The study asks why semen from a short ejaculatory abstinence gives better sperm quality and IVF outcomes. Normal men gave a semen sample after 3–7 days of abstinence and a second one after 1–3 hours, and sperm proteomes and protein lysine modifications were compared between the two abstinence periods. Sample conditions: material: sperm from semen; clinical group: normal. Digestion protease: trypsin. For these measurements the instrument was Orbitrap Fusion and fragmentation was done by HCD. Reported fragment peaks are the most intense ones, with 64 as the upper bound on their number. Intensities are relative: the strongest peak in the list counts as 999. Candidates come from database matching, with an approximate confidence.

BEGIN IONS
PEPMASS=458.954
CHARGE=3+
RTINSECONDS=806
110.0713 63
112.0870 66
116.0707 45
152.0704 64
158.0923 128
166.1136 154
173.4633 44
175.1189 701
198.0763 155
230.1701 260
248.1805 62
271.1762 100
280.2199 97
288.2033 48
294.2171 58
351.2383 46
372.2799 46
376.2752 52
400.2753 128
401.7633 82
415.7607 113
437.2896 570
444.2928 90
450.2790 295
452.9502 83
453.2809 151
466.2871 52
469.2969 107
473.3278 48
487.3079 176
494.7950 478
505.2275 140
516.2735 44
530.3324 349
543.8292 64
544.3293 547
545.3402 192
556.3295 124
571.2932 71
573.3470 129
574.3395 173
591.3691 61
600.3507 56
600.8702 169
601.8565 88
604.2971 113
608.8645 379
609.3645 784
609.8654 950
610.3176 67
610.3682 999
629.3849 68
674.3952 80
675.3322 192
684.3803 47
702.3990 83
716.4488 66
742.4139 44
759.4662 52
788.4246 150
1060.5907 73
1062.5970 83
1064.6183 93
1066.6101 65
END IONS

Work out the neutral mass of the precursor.
The expression (m/z − 1.00728) × 3 evaluates to 1373.840 Da.

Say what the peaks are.
175.1189 y1 | 288.2033 y2 | 444.2928 y4 | 545.3402 y5 | 788.4246 y7 | 294.2171 b1²⁺ | 351.2383 b2²⁺ | 415.7607 b3²⁺ | 466.2871 b4²⁺ | 494.7950 b5²⁺ | 544.3293 b6²⁺ | 600.8702 b7²⁺ | 158.0923 y1-NH3 | 271.1762 y2-NH3 | 452.9502 parent-H2O³⁺ | 453.2809 parent-NH3³⁺ | 112.0870 immonium R-NH3 | 230.1701 intact tag

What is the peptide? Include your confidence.
[TMT6plex]-K[TMT6plex]NETGVLR (prob. 0.99)

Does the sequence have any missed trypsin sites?
The missed-cleavage count is 1, with no cut after K1.

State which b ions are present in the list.
b1, b2, b3, b4, b5, b6 and b7.

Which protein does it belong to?
Cystatin-8 (CST8, O60676), residues 26 to 33.

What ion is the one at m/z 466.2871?
At m/z 466.2871 the ion is b4²⁺, which denotes the first 4 residues (KNET), charge 2+.